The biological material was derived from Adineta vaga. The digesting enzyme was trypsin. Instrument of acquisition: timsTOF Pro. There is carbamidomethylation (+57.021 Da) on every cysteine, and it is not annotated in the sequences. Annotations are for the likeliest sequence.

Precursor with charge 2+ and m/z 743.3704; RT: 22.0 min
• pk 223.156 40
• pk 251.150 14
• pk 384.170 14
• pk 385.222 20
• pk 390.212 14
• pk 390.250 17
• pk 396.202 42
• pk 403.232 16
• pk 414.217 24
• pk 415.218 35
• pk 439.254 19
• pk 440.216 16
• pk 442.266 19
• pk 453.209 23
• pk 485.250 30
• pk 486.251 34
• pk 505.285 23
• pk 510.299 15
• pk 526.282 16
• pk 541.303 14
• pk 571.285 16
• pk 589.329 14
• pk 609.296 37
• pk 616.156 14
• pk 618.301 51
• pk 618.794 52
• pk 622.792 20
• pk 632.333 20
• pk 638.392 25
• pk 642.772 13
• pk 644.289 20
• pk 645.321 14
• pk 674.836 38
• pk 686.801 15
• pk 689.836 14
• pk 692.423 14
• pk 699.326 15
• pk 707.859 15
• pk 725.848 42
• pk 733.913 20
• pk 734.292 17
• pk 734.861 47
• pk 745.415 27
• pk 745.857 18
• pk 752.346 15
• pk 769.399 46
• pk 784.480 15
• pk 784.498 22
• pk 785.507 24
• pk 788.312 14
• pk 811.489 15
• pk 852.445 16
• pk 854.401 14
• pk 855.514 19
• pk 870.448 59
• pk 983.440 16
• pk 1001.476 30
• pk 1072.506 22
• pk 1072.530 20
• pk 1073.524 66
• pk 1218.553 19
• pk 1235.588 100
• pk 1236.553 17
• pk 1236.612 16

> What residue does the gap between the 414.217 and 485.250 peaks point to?
Subtraction gives 71.033, which matches the residue mass of alanine (A) (71.037).

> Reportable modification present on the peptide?
None to report.

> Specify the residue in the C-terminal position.
Arginine, written R.

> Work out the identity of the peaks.
223.16 (a2); 251.15 (b2); 390.21 (y3); 396.20 (b3-H2O); 414.22 (b3); 485.25 (b4); 609.30 (y10-H2O++); 618.30 (y10++); 632.33 (y5); 674.84 (y11++); 699.33 (b6-H2O); 734.86 (p-NH3++); 769.40 (y6); 852.45 (y7-H2O); 854.40 (b7); 870.45 (y7); 983.44 (b8); 1001.48 (y8); 1072.53 (y9); 1218.55 (y10-NH3); 1235.59 (y10)

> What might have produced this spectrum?
HIYAMTHELSQR
How sure: near certain, 99%

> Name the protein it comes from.
Histidine decarboxylase (EDS130_LOCUS19731, A0A814NSE5, Adineta ricciae), residues 526 to 537; it is shared, with other genes numbering 12.